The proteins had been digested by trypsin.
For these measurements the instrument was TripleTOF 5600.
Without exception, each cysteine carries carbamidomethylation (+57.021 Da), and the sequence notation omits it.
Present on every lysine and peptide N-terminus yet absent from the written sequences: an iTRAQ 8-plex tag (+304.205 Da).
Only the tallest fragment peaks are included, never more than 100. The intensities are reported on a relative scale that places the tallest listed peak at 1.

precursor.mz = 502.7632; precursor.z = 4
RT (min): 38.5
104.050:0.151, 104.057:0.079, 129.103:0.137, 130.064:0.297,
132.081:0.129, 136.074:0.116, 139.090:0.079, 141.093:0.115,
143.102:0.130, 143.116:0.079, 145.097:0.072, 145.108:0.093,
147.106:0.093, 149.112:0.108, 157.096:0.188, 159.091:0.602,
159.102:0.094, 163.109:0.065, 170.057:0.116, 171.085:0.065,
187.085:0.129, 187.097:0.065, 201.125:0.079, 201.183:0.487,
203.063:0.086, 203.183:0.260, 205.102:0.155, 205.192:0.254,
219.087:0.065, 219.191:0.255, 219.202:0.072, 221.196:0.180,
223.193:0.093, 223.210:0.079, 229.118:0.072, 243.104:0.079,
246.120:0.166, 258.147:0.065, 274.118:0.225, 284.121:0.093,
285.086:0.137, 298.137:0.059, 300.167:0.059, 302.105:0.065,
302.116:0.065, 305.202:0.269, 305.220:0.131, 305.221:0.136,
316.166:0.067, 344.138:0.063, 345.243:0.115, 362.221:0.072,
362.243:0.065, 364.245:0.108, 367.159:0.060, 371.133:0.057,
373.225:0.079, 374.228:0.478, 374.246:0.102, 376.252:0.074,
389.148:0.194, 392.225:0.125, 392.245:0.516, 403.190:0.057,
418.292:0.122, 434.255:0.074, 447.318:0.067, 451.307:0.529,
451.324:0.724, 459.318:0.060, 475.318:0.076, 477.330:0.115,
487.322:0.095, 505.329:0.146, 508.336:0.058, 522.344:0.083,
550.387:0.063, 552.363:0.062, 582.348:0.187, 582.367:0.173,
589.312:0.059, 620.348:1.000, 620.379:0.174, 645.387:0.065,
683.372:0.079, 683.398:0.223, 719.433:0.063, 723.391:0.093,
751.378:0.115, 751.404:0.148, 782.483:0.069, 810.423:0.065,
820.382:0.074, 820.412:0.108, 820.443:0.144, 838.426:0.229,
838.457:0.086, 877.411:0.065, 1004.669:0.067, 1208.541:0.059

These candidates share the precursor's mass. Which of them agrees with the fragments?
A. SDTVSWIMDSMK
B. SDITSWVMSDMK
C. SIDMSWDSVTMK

Option C: SIDMSWDSVTMK.

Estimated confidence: 99%
Labelled peaks:
m/z 620.35: b3
m/z 451.32: y1
m/z 159.09: W immonium
m/z 392.25: b1
m/z 838.43: b5
m/z 683.40: y3
m/z 389.15: internal-SWD
m/z 582.37: y2
m/z 104.05: M immonium
m/z 751.40: b4
m/z 505.33: b2
m/z 477.33: a2
m/z 364.25: a1
m/z 820.41: b5-H2O
m/z 487.32: b2-H2O
m/z 782.48: y4
m/z 1208.54: b8-H2O
m/z 371.13: internal-SWD-H2O